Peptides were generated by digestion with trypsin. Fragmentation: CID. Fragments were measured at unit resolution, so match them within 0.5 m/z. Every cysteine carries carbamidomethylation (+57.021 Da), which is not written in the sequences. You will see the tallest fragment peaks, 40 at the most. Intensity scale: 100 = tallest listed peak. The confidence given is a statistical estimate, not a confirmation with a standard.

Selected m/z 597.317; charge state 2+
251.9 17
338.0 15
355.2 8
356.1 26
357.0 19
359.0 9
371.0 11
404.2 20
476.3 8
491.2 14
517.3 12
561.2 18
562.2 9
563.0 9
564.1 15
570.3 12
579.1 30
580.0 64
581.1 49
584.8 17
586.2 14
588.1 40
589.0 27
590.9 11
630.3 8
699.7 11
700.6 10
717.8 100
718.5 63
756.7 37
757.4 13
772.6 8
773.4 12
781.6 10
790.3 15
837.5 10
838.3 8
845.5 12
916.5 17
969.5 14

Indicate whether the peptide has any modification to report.
Negative.

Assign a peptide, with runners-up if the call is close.
YNASQLITQR (confidence 98%)

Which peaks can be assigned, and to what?
y3 = 404.2 | y4 = 517.3 | b5 = 564.1 | parent-H2O++ = 588.1 | y5 = 630.3 | b7-NH3 = 773.4 | b7 = 790.3 | y7 = 845.5 | y8 = 916.5

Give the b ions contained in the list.
b5 and b7.